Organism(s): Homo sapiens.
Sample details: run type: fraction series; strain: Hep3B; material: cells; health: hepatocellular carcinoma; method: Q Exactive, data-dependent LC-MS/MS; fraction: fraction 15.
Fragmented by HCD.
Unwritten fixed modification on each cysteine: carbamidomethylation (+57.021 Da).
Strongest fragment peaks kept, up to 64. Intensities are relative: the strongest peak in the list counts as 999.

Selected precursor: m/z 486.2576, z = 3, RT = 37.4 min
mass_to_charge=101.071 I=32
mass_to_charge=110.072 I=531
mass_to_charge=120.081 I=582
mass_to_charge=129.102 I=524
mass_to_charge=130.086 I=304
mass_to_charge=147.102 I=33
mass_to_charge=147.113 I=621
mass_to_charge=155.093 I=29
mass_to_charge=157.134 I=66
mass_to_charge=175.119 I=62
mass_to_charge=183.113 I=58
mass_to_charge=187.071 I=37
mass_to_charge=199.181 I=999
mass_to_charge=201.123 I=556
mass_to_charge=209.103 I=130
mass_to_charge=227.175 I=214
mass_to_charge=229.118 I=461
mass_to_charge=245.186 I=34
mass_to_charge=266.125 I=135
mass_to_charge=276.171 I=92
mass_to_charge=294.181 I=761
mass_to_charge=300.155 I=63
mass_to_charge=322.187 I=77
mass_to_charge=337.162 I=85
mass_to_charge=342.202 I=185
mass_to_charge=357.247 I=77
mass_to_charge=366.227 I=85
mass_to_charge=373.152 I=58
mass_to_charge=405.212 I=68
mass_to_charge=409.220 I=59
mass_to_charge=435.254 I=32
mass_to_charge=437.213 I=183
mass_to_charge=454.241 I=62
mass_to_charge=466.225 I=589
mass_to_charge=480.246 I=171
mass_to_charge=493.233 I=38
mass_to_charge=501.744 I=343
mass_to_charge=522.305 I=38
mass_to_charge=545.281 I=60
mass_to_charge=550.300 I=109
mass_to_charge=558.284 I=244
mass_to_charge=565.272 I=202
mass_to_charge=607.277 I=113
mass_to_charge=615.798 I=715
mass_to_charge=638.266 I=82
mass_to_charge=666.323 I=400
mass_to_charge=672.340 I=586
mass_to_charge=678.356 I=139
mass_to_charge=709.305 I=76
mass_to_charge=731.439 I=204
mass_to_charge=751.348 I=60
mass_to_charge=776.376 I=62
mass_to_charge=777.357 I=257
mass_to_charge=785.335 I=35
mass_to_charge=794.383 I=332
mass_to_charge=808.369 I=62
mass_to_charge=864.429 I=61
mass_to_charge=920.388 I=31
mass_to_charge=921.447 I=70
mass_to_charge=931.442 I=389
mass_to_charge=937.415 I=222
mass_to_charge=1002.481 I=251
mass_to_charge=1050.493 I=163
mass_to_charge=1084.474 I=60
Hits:
1) ILDLAHQWGEFK: very high
Modifications: none
Formula: C69H101N17O18
Monoisotopic mass: 1455.7510 Da
Error: -0.1 ppm
Share of listed intensity explained: 82%
Organism: Homo sapiens
Neutral mass: 1455.751 Da
Order taken from the database: G9-E10
Annotation:
a2 199.181
y2 294.181
y10++ 615.798
y1 147.113
y7++ 466.225
y11++ 672.340
imm(F) 120.081
int(LD-CO) 201.123
imm(H) 110.072
y1-H2O 129.102
int(LD) 229.118
y5 666.323
y7 931.442
y8++ 501.744
y6 794.383
y1-NH3 130.086
y6-NH3 777.357
y8 1002.481
y9++ 558.284
b2 227.175
b3 342.202
int(DLAH) 437.213
y4 480.246
int(HQ) 266.125
int(AH) 209.103
y2-H2O 276.171
int(AHQ) 337.162
int(LAH) 322.187
y3-H2O 405.212
int(DLA) 300.155
y6-H2O 776.376
int(WGE) 373.152
y8-NH3++ 493.233
int(GE) 187.071
imm(Q) 101.071